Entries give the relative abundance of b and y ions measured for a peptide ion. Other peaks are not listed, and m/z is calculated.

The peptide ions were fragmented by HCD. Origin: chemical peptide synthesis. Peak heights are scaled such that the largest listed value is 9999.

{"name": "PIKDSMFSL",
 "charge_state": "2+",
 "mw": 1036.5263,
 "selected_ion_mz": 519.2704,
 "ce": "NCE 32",
 "mz_values": [132.102,211.144,219.134,336.673,339.239,366.202,410.207,453.723,541.298,672.339,819.407,827.397,906.439,940.481],
 "intensity_values": [5097,1400,9999,300,900,1000,300,1100,1000,2600,3300,2900,1700,1000],
 "assignment": ["y1","b2","y2","b6(2+)","b3","y3","b7(2+)","b8(2+)","b5","b6","b7","y7","b8","y8"]}

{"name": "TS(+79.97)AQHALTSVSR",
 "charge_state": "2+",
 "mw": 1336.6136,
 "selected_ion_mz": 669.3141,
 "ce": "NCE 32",
 "mz_values": [175.119,262.151,361.219,435.743,448.251,499.773,549.299,662.383,733.420,870.479,998.538],
 "intensity_values": [1300,700,500,5097,1600,500,4299,7402,9999,6601,1000],
 "assignment": ["y1","y2","y3","y8(2+)","y4","y9(2+)","y5","y6","y7","y8","y9"]}

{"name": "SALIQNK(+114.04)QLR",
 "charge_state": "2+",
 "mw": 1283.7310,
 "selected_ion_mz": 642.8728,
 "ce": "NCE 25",
 "mz_values": [159.076,175.119,272.160,288.203,385.245,416.262,450.754,507.296,563.838,658.399,772.442,900.501,997.543,1013.585,1110.627,1126.669],
 "intensity_values": [700,1500,6098,700,1600,1000,600,3798,3798,1000,3798,9999,400,3798,700,600],
 "assignment": ["b2","y1","b3","y2","b4","y3","y6(2+)","y7(2+)","y8(2+)","y4","y5","y6","b8","y7","b9","y8"]}

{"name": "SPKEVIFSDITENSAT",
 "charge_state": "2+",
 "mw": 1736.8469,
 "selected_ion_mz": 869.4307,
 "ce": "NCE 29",
 "mz_values": [120.066,185.092,191.103,278.135,313.187,392.178,442.230,502.258,521.220,541.298,558.800,609.324,622.268,654.382,673.846,730.867,735.352,774.383,801.451,809.902,888.483,1003.509,1084.479,1116.594,1217.641,1346.684,1460.727],
 "intensity_values": [900,900,1100,700,1500,1000,3798,2099,500,6899,600,2099,1100,9999,800,800,500,2900,4899,400,1899,5800,500,5297,2300,2400,700],
 "assignment": ["y1","b2","y2","y3","b3","y4","b4","b9(2+)","y5","b5","b10(2+)","b11(2+)","y6","b6","b12(2+)","b13(2+)","y7","b14(2+)","b7","b15(2+)","b8","b9","y10","b10","b11","b12","b13"]}